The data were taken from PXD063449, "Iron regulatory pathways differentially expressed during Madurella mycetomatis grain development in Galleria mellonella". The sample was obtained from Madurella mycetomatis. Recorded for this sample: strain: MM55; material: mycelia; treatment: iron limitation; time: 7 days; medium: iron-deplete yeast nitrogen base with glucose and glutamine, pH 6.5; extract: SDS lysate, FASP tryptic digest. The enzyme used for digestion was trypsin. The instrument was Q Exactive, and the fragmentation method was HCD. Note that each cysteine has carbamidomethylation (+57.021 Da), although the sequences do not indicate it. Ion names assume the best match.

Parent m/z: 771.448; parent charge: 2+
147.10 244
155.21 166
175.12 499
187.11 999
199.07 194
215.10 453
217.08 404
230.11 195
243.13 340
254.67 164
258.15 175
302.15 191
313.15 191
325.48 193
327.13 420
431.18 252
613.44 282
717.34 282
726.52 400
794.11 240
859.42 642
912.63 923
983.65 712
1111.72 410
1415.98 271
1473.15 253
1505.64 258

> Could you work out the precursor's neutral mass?
1540.881 Da, the result of (m/z minus 1.00728) times 2.

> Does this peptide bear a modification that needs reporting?
No modifications to list.

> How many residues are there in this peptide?
It contains 14 residues.

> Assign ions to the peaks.
175.12 = y_1, 613.44 = y_5, 726.52 = y_6, 912.63 = y_8, 983.65 = y_9, 1111.72 = y_10, 215.10 = b_2, 431.18 = b_4, 187.11 = a_2, 199.07 = DT-18 internal, 217.08 = DT internal, 230.11 = TQ internal, 258.15 = ASV internal

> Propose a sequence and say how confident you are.
* DVDTQASVIVLLLR (99%)

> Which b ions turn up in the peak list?
b2 and b4.

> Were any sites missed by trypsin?
None.